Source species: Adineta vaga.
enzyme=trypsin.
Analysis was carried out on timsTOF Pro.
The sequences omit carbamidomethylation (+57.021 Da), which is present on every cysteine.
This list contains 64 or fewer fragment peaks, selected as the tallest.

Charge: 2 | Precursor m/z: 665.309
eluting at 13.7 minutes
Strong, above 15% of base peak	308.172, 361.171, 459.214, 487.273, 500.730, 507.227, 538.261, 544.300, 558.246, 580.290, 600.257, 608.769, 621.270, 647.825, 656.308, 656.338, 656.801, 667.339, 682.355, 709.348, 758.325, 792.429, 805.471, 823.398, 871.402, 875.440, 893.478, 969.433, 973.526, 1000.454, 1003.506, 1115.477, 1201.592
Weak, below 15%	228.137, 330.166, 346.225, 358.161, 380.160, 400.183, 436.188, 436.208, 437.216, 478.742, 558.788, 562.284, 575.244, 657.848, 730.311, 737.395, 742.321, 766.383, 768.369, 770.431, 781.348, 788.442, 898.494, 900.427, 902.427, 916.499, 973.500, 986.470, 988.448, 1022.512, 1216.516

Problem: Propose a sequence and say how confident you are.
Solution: LTDELHNACEK
Posterior probability: 0.99

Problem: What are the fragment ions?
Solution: 436.188 -> y3, 507.227 -> y4, 621.270 -> y5, 758.325 -> y6, 871.402 -> y7, 436.208 -> y7^2+, 1000.454 -> y8, 500.730 -> y8^2+, 1115.477 -> y9, 558.246 -> y9^2+, 1216.516 -> y10, 608.769 -> y10^2+, 330.166 -> b3, 459.214 -> b4, 709.348 -> b6, 823.398 -> b7, 600.257 -> y10-NH3^2+, 656.308 -> precursor-H2O^2+, 656.801 -> precursor-NH3^2+, 358.161 -> internal-DEL

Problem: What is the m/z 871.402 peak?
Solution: At m/z 871.402: y7, corresponding to the last 7 residues (LHNACEK), charge 1+.